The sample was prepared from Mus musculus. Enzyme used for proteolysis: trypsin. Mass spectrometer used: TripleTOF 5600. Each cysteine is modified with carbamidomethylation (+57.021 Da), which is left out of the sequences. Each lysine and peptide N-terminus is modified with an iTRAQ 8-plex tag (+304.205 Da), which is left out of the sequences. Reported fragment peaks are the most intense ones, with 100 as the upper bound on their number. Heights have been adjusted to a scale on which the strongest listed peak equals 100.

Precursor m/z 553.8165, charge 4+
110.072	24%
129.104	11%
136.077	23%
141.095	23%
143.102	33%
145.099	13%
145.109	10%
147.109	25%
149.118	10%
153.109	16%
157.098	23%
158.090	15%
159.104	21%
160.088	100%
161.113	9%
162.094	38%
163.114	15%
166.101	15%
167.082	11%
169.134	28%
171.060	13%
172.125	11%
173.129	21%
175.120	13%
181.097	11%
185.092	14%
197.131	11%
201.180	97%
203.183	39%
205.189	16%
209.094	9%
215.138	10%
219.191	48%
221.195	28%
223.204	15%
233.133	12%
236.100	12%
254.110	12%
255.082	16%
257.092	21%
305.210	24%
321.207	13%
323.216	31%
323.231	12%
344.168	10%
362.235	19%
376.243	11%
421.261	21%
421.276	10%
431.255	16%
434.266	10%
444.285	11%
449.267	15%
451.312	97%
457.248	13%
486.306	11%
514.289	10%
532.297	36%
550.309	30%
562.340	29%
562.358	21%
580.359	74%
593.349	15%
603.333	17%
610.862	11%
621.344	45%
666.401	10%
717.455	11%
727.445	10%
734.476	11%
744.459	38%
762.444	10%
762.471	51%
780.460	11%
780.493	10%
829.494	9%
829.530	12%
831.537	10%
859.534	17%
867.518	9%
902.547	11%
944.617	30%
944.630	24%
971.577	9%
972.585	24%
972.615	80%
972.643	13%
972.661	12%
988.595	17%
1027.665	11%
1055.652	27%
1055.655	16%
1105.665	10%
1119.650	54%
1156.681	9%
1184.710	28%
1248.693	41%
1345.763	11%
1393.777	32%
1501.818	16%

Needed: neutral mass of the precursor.
2211.237 Da; that is (m/z − 1.00728) times 4.

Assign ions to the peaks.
[(421.26, "b5-H2O^2+"), (434.27, "y5^2+"), (451.31, "y1"), (562.36, "y2-H2O"), (580.36, "y2"), (744.46, "b4-H2O"), (762.47, "b4"), (831.54, "a5"), (859.53, "b5"), (867.52, "y5"), (944.62, "a6"), (972.62, "b6"), (1055.65, "b7-CH4SO"), (1119.65, "b7"), (1248.69, "b8"), (1345.76, "b9"), (1501.82, "b11-H2O")]

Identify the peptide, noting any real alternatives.
1. RITSPLM[Oxidation]EPSSIEK | very high

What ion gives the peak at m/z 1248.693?
m/z 1248.693 corresponds to b8, i.e. the first 8 residues (RITSPLME), charge 1+.

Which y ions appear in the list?
y1, y2 and y5.

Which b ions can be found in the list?
b4, b5, b6, b7, b8 and b9.